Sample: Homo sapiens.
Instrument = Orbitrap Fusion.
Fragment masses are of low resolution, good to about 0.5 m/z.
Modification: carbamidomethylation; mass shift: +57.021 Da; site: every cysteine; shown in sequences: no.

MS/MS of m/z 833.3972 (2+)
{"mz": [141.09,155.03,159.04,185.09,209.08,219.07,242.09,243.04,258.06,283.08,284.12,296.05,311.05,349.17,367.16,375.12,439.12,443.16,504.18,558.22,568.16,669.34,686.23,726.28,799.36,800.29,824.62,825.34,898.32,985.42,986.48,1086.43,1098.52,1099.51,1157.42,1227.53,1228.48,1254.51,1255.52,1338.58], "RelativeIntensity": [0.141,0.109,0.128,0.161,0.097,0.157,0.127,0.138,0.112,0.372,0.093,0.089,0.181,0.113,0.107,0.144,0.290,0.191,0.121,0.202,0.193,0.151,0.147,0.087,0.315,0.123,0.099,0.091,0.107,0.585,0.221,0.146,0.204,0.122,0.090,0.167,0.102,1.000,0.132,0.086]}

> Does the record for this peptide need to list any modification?
Yes. Modification list: oxidation on M1 and a heavy SILAC label on K14.

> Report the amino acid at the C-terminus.
K, that is, lysine.

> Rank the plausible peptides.
  M[Oxidation]YQEISVLQDNSSK[Label:13C(6)15N(2)] [0.99]

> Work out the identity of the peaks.
155.03 -> y1 | 242.09 -> y2 | 283.08 -> a2 | 311.05 -> b2 | 439.12 -> b3 | 443.16 -> y4 | 558.22 -> y5 | 568.16 -> b4 | 686.23 -> y6 | 799.36 -> y7 | 800.29 -> y7 13C | 824.62 -> precursor-H2O 2+ | 825.34 -> precursor-NH3 2+ | 898.32 -> y8 | 985.42 -> y9 | 986.48 -> y9 13C | 1098.52 -> y10 | 1099.51 -> y10 13C | 1227.53 -> y11 | 1228.48 -> y11 13C | 1338.58 -> y12-NH3